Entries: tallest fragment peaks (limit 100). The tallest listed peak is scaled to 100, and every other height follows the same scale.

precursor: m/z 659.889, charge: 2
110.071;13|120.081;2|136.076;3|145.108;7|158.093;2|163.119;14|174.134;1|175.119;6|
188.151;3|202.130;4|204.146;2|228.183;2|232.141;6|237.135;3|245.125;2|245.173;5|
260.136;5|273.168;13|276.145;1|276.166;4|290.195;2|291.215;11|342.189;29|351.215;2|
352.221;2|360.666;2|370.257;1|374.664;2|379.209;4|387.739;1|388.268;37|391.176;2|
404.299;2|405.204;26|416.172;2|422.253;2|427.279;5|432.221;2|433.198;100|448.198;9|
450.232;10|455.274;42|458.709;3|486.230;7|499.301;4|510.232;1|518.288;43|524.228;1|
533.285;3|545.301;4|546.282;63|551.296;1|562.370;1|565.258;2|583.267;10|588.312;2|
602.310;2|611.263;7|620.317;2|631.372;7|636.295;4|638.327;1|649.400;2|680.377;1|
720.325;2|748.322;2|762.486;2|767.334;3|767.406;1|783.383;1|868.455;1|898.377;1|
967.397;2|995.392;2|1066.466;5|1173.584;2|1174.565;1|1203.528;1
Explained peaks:
291.215  y1 +K(+144.10)
404.299  y2 +I
562.370  y4 +SA
649.400  y5 +S
762.486  y6 +L
379.209  b5++
110.071  imm(H)
120.081  imm(F)
145.108  intact tag
Suggested sequence: (+144.10)-FHQLSSAIK(+144.10) (0.90)
Formula: C55[13C]6H99N15[15N]2O15 | Theoretical neutral mass: 1317.7649 Da | Intensity explained: 7% | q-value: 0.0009 | Protein's organism: Mus musculus | Observed mass: 1317.763 Da | Stretches of unproven order: F1-Q3, S6-A7

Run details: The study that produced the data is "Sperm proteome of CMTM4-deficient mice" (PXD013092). The sample is from Mus musculus. Conditions of this sample: material: sperm; itraq mix: Cmtm4 knockout and wild type. Peptides were generated by digestion with trypsin. Mass spectrometer used: Q Exactive.